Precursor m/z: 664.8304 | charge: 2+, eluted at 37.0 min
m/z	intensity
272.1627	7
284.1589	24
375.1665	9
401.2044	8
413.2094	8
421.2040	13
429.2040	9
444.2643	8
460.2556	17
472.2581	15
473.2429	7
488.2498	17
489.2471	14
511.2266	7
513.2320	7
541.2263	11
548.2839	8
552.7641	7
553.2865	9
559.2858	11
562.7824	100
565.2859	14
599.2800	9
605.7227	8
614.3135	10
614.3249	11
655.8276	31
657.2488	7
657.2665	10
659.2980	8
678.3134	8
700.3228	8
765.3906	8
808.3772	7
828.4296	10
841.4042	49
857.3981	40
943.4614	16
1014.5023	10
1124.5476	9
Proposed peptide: QSVADGNINWPK - 90%
Modified residues: none | Elemental formula: C58H89N17O19 | Monoisotopic mass: 1327.6521 Da | Precursor mass error: -4.4 ppm | Intensity explained: 15% | Backbone bonds with an ion: 3 of 11 | Neutral mass: 1327.646 Da
Peak assignments:
b6-NH3	541.2263
y10-H2O++	548.2839
parent-H2O++	655.8276
y7	828.4296
y8	943.4614
y9	1014.5023

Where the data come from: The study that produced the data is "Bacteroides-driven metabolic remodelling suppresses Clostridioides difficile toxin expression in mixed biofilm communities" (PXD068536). The sample material stems from Phocaeicola dorei CL02T00C15. Proteins were cut into peptides with trypsin. The measurements were made on timsTOF Pro.